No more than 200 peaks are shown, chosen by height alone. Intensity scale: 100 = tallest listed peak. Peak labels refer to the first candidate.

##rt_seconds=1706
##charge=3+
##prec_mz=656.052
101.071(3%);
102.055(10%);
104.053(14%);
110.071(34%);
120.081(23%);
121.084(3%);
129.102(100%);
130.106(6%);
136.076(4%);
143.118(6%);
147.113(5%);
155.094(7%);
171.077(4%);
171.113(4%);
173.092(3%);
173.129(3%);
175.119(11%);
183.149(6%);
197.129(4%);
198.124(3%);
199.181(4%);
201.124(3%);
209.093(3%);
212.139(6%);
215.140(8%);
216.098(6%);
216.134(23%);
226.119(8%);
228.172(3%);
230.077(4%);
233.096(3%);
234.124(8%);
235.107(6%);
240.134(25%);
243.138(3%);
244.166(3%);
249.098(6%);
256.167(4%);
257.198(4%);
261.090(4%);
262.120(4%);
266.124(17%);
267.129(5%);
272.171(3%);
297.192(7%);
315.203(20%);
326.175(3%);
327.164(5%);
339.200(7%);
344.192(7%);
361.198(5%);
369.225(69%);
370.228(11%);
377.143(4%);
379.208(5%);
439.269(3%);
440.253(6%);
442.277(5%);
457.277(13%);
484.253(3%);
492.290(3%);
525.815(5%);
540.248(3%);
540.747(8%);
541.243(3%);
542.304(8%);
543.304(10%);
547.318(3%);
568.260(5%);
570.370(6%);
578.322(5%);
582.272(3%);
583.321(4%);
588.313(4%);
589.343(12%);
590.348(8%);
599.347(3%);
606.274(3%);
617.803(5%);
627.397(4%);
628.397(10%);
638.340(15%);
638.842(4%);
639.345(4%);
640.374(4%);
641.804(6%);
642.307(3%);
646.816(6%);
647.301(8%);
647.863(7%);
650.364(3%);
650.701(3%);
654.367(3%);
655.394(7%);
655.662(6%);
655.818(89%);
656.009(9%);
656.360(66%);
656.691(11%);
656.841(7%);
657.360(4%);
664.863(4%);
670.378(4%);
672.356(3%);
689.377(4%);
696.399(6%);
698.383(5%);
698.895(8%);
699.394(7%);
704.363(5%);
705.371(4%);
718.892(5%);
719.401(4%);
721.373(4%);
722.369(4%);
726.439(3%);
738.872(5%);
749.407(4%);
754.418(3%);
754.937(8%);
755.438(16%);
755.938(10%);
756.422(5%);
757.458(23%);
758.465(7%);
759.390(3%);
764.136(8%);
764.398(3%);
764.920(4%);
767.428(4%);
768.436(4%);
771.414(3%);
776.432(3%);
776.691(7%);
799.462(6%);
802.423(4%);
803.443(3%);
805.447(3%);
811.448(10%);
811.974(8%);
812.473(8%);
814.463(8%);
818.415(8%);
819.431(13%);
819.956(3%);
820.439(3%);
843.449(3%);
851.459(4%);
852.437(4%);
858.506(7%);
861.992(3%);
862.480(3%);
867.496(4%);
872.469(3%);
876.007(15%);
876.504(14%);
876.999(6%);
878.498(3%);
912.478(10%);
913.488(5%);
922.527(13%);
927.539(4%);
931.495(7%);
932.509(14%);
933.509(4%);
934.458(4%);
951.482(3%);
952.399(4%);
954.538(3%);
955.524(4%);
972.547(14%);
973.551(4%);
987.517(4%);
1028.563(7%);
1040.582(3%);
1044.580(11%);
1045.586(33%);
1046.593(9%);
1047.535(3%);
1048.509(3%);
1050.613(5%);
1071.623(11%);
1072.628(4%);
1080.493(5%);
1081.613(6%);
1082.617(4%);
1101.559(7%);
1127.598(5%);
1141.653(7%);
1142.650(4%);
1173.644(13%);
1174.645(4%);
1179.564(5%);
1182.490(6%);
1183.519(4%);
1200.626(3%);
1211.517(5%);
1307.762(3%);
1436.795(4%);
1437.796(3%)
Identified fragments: 175.119 [y1 +R], 272.171 [y2 +P], 369.225 [y3 +P], 484.253 [y4 +D], 583.321 [y5 +V], 696.399 [y6 +L], 912.478 [y8 +TD], 1040.582 [y9 +K], 1127.598 [y10 +S], 670.378 [y12²⁺ +VL], 698.895 [y13²⁺ +G], 755.438 [y14²⁺ +I], 811.974 [y15²⁺ +I], 216.098 [b2 +TN], 344.192 [b3 +K], 457.277 [b4 +I], 570.370 [b5 +I], 799.462 [b15²⁺], 327.164 [b3-NH3], 439.269 [b4-H2O], 440.253 [b4-NH3], 650.364 [precursor-NH3³⁺], 370.228 [y3 13C], 650.701 [precursor-NH3³⁺ 13C], 699.394 [y13²⁺ 13C], 755.938 [y14²⁺ 13C], 812.473 [y15²⁺ 13C], 913.488 [y8 13C]
Candidates, best first:
1. TNKIIGVLSKTDLVDPPR	0.99
Modifications: none
Formula: C87H152N24O27
Theoretical neutral mass: 1965.1259 Da
Explained intensity: 16%
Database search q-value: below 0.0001
Precursor neutral mass: 1965.134 Da
Residues the ladder does not order: T1-N2, V7-L8, T11-D12
Another precursor seems to contribute: HQLINDFPLGR [z=2] - 266.124 [b2], 379.208 [b3], 442.277 [y4], 492.290 [b4], 589.343 [y5], 818.415 [y7], 931.495 [y8], 1044.580 [y9]

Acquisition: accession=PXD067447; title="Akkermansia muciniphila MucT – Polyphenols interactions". Organism(s): Akkermansia muciniphila ATCC BAA-835. Recorded for this sample: strain: MucT (ATCC BAA-835); material: cells; medium: basal medium; treatment: vehicle control; time: 21 h. Cleavage enzyme: trypsin. Mass spectrometer Orbitrap Exploris 480, fragmentation HCD.